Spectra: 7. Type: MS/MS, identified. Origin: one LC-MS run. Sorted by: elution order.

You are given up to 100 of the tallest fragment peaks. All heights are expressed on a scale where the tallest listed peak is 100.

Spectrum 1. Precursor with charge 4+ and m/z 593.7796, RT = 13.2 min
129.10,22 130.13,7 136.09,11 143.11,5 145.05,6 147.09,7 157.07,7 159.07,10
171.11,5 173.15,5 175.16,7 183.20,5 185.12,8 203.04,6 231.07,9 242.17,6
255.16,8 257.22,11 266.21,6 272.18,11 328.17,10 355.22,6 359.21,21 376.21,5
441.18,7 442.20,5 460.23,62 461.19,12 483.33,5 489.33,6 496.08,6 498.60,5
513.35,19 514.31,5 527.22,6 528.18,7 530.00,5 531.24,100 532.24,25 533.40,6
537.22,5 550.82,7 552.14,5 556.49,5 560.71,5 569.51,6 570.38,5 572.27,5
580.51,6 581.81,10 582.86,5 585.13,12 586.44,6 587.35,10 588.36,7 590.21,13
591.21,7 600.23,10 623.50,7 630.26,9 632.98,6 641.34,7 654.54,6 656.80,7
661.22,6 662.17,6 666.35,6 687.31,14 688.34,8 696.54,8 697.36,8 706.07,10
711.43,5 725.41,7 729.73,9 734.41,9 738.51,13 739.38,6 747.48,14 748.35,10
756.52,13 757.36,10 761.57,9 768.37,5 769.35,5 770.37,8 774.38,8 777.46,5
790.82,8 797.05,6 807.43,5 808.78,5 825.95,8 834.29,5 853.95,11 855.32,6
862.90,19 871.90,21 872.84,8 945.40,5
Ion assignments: y1 +R (175.16) | y2 +P (272.18) | y3 +S (359.21) | y4 +T (460.23) | y5 +A (531.24) | y6 +V (630.26) | y7 +G (687.31) | y8 +S (774.38) | b2 +DD (231.07) | b3 +P (328.17) | b4 +L (441.18) | b5 +S (528.18) | b14(2+) (706.07) | b15(2+) +T (756.52) | b18(2+) +SSG (871.90) | y1-H2O (157.07) | y2-NH3 (255.16) | y10-NH3 (945.40) | b16-H2O(2+) (790.82) | b18-H2O(2+) (862.90) | a2 (203.04) | y4 13C (461.19) | y5 13C (532.24) | y7 13C (688.34)
Match: DDPLSSHKEEGAGSTSSGVATSPR
Probability correct: 99%
Error: +0.2 ppm

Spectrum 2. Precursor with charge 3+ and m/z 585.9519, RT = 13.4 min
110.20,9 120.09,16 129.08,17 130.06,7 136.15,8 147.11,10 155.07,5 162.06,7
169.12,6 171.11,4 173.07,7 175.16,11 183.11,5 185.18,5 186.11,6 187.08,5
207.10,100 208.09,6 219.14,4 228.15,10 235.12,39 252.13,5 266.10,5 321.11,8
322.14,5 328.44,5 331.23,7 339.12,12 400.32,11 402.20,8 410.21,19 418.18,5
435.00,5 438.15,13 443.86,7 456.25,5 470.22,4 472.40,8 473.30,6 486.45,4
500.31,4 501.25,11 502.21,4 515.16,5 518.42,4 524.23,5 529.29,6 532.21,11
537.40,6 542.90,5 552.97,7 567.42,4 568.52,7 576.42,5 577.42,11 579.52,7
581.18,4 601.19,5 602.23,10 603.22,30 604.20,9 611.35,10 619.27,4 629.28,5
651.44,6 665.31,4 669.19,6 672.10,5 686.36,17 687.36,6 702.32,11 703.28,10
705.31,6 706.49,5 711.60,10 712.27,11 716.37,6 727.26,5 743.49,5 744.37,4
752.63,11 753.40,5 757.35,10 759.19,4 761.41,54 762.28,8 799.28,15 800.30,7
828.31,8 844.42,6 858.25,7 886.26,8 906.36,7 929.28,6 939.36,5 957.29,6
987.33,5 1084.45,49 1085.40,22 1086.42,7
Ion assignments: y1 +R (175.16) | y3 +NE (418.18) | y4 +N (532.21) | y5 +A (603.22) | y6 +V (702.32) | y7 +P (799.28) | y7(2+) (400.32) | y8 +S (886.26) | y8(2+) (443.86) | y10 +PT (1084.45) | y10(2+) (542.90) | y11(2+) +H (611.35) | y13(2+) +SN (712.27) | y14(2+) +V (761.41) | b2 +SF (235.12) | b11(2+) (577.42) | y4-NH3 (515.16) | y11-H2O(2+) (602.23) | b9-H2O (939.36) | a2 (207.10) | imm F (120.09) | y5 13C (604.20) | y7 13C (800.30) | y10 13C (1085.40)
Match: SFVSNHPTSPVANNER
Probability correct: 99%
Error: +0.1 ppm

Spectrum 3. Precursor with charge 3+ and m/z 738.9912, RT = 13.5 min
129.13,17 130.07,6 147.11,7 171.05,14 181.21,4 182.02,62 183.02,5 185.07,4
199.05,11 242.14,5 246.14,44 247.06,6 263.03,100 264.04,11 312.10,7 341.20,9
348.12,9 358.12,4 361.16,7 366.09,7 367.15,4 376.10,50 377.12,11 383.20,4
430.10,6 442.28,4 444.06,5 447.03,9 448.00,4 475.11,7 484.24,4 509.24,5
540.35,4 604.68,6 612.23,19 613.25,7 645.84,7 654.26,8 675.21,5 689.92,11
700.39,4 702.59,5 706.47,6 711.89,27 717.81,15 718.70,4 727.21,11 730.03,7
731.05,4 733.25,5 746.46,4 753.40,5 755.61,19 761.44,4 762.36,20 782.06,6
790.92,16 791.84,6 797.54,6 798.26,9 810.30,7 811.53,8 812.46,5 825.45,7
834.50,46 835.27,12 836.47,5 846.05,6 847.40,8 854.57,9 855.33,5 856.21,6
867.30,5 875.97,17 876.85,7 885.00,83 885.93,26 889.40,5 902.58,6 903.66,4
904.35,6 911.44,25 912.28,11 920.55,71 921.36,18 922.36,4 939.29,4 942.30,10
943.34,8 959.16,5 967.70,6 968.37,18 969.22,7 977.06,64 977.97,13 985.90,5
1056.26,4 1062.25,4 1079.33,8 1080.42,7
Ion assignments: y1 +K (147.11) | y2 +V (246.14) | y3 +D (361.16) | y5 +HN (612.23) | y6 +D (727.21) | y8 +SQ (942.30) | y9 +H (1079.33) | y10(2+) +E (604.68) | y11(2+) +V (654.26) | y12(2+) +D (711.89) | y13(2+) +S (755.61) | y14(2+) +A (790.92) | y15(2+) +S (834.50) | y16(2+) +T (885.00) | y17(2+) +A (920.55) | y18(2+) +L (977.06) | b2 +DM[+15.9949] (263.03) | b3 +L (376.10) | b4 +A (447.03) | y1-H2O (129.13) | y16-H2O(2+) (875.97) | y17-H2O(2+) (911.44) | b3-H2O (358.12) | a3 (348.12) | b3 13C (377.12) | y5 13C (613.25) | y9 13C (1080.42)
Match: DM[+15.9949]LATSASDVEHSQDHNDVK
Probability correct: 99%
Error: +1.0 ppm

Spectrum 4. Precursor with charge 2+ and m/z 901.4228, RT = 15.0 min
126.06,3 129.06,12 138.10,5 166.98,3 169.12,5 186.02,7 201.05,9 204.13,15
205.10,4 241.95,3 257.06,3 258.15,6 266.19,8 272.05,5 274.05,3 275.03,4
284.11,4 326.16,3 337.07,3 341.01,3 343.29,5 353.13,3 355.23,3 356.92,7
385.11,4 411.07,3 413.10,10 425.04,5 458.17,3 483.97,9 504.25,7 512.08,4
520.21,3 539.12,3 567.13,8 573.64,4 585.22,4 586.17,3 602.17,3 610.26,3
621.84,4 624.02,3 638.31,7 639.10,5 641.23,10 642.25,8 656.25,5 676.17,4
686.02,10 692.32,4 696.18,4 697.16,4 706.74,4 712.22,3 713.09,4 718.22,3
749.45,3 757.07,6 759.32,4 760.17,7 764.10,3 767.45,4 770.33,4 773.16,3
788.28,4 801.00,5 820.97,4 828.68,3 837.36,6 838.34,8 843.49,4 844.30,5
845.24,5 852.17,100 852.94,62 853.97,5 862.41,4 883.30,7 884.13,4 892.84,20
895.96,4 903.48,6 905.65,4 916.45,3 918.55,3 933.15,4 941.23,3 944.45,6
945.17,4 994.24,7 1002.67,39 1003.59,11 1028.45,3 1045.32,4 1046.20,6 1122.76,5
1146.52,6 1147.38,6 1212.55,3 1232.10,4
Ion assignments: y2 +QK (275.03) | y4 +TQ (504.25) | y5 +H (641.23) | y6 +A (712.22) | y8 +TM (944.45) | y10 +TT (1146.52) | b3 +[-17.0265]-QTA (284.11) | b4 +E (413.10) | b5 +A (483.97) | b6 +T (585.22) | b7 +A (656.25) | y1-H2O (129.06) | y2-H2O (257.06) | y9-NH3 (1028.45) | b3-H2O (266.19) | b6-H2O (567.13) | b7-H2O (638.31)
Match: [-17.0265]-QTAEATATTTMAHTQQK
Probability correct: 99%
Error: -0.1 ppm

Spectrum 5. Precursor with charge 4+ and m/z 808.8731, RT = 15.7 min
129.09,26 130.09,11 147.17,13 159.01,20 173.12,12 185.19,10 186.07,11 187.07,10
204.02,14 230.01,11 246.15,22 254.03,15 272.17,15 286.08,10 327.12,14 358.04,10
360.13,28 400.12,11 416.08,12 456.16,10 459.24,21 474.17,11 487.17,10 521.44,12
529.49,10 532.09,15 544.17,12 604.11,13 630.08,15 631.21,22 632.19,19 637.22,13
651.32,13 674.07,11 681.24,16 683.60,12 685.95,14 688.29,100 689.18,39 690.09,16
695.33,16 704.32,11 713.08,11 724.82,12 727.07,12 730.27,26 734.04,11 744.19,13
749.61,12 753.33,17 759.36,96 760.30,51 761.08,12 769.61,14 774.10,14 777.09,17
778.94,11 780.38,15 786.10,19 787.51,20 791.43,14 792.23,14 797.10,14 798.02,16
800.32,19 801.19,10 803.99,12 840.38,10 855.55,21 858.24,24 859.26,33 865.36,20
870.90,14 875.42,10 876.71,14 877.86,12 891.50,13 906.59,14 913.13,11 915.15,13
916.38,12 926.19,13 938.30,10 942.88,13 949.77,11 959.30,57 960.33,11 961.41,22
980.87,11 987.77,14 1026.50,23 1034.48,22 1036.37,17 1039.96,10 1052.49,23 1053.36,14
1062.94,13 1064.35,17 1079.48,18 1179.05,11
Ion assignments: y2 +AR (246.15) | y4 +GG (360.13) | y5 +V (459.24) | y7 +GD (631.21) | y8 +G (688.29) | y9 +A (759.36) | b2 +SA (159.01) | b11 (875.42) | b16(2+) (681.24) | b24(2+) (1052.49) | y3-NH3 (286.08) | y10-H2O (840.38) | b5-H2O (416.08) | b7-H2O (544.17) | b9-NH3 (730.27) | y11 or b22(2+) (959.30) | y8 13C (689.18) | y9 13C (760.30)
Match: SASSTGANAGAGEDGKADAQNGGEAVTVAGGDVGGAR
Probability correct: 99%
Error: +0.3 ppm

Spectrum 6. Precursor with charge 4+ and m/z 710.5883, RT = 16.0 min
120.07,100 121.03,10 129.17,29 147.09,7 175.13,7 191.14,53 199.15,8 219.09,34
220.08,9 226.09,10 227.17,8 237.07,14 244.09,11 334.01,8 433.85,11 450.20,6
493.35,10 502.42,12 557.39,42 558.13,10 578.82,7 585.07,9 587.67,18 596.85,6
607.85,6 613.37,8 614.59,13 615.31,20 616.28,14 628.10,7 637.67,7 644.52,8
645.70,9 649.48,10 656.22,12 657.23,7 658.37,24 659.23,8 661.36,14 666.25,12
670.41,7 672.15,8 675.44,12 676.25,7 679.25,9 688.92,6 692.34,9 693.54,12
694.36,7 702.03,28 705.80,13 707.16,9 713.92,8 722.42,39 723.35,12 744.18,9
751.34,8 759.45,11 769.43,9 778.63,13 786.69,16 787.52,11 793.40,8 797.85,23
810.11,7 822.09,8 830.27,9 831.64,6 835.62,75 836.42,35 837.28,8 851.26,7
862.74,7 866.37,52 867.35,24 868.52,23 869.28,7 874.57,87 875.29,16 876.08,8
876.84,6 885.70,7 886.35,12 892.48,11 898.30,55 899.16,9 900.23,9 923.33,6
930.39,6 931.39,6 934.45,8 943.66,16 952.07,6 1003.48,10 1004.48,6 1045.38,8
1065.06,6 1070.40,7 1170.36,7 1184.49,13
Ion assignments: y1 +K (147.09) | y2 +P (244.09) | y5 +QQR (656.22) | y6 +L (769.43) | y7(2+) +P (433.85) | y8 +H (1003.48) | y8(2+) (502.42) | y11(2+) +SPQ (658.37) | y13(2+) +GA (722.42) | y15(2+) +PE (835.62) | y15(3+) (557.39) | y16(2+) +T (886.35) | y17(2+) +D (943.66) | y19(2+) +DK (1065.06) | y23(3+) (874.57) | y24(3+) +A (898.30) | b2 +FA (219.09) | b3 +D (334.01) | b10 (1170.36) | y1-H2O (129.17) | y2-H2O (226.09) | a2 (191.14) | y7 or b23(3+) (866.37) | imm F (120.07) | y8 13C (1004.48)
Match: FADDDFDKDTPEGASPQHPLQQRPK
Probability correct: 99%
Error: +1.1 ppm

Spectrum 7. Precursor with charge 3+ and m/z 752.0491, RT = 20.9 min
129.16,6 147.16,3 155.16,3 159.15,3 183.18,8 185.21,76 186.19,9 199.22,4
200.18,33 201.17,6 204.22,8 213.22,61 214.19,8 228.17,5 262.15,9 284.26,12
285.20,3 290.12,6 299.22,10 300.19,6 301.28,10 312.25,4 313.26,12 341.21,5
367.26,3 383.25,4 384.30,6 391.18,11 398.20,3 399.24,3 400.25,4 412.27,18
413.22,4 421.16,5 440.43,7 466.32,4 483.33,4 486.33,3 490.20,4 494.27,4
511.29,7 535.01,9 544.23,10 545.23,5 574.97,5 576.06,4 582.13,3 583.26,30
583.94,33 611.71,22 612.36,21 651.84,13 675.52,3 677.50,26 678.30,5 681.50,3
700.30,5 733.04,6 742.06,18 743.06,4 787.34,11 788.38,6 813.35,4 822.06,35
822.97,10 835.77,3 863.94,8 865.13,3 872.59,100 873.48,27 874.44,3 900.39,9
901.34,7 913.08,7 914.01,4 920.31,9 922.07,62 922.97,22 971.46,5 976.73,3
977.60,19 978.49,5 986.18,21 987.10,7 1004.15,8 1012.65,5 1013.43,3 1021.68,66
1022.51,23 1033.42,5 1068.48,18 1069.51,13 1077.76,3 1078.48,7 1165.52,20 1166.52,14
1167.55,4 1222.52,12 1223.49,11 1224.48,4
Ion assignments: y1 +K (147.16) | y2 +G (204.22) | y5 +PNE (544.23) | y6 +R (700.30) | y7 +S (787.34) | y8 +L (900.39) | y9 +A (971.46) | y10 +P (1068.48) | y10(2+) (535.01) | y11 +P (1165.52) | y11(2+) (583.26) | y12 +G (1222.52) | y12(2+) (611.71) | y13(2+) +M (677.50) | y14(2+) +E (742.06) | y15(2+) +C[+57.0215] (822.06) | y16(2+) +T (872.59) | y17(2+) +V (922.07) | y18(2+) +Q (986.18) | y19(2+) +A (1021.68) | b2 +VL (213.22) | b3 +A (284.26) | b4 +Q (412.27) | b5 +V (511.29) | b6 +T (612.36) | b5-NH3 (494.27) | a2 (185.21) | b4 13C (413.22) | y7 13C (788.38) | y10 13C (1069.51) | y11 13C (1166.52) | y12 13C (1223.49)
Match: VLAQVTC[+57.0215]EMGPPALSRPNEGK
Probability correct: 99%
Error: +0.4 ppm

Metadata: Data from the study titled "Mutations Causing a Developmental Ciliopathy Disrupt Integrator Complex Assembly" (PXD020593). Species listed for the study: Drosophila melanogaster and Homo sapiens. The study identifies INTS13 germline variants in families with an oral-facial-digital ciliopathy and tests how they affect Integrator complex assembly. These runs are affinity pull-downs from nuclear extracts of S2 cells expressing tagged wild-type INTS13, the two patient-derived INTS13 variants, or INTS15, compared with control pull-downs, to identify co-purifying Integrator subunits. The sample: strain: S2. Protease used: trypsin. Recorded on Orbitrap Fusion. Fragment m/z values are accurate only to about 0.5.